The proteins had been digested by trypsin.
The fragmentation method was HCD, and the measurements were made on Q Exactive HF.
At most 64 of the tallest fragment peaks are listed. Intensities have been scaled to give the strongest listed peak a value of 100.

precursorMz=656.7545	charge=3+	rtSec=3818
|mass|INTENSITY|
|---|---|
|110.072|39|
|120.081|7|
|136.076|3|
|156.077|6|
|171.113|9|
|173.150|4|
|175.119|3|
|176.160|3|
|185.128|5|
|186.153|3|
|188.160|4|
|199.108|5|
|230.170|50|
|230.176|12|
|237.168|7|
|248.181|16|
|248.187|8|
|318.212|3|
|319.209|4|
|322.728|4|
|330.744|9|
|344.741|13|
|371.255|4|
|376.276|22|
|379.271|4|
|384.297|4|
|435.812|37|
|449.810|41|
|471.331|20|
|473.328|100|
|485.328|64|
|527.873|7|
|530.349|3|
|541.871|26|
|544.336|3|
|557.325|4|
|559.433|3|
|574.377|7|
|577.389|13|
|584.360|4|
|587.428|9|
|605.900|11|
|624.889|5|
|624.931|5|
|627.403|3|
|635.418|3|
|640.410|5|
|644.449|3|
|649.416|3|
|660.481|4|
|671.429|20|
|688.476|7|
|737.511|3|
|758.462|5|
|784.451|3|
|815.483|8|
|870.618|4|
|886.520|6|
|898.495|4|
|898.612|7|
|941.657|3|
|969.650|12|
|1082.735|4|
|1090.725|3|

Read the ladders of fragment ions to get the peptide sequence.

The precursor m/z of 656.7545 at charge 3+ translates to a neutral mass of 1967.242 Da.

The y series goes from the C-terminus, and its starting value is water plus a proton (19.018):
y1 376.276: +357.258 = K(+229.16)
y2 473.328: +97.052 = P
y3 574.377: +101.049 = T
y4 671.429: +97.052 = P
y5 758.462: +87.033 = S
y6 815.483: +57.021 = G
y7 886.520: +71.037 = A
What is left from the last y ion to MH+: 1081.73 = a gap, left open

b series, read from the N-terminus, beginning at a proton (1.007):
b1 587.428: +586.421 = K(+229.16) with the terminal +229.16
b2 688.476: +101.048 = T
b4 898.612: +210.136 = a gap (could be L/I + P, in either order)
b5 969.650: +71.038 = A
b6 1082.735: +113.085 = L/I

From these steps alone: (+229.16)-K(+229.16)T[210.136]ALAGSPTPK(+229.16). Mass does not tell L from I, so L stands for either.

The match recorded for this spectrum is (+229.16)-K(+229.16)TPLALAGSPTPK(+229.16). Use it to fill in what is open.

PL weighs 210.137, for the gap of 210.136.
Calculated mass 1967.239 Da; observed 1967.242 Da.

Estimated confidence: confident
Fragment matches: y1 +K(+229.16) 376.276 | y2 +P 473.328 | y2^2 237.168 | y3 +T 574.377 | y4 +P 671.429 | y5 +S 758.462 | y6 +G 815.483 | y7 +A 886.520 | b1 +(+229.16)-K(+229.16) 587.428 | b2 +T 688.476 | b2^2 344.741 | b4 +PL 898.612 | b4^2 449.810 | b5 +A 969.650 | b5^2 485.328 | b6 +L 1082.735 | b6^2 541.871 | b7^2 +A 577.389 | b8^2 +G 605.900 | b9^2 +S 649.416 | b9-H2O^2 640.410 | a1 559.433 | a2 660.481 | a4 870.618 | a5 941.657 | int(TP-CO) 171.113 | int(LA) 185.128 | int(TP) 199.108 | tag ion 230.170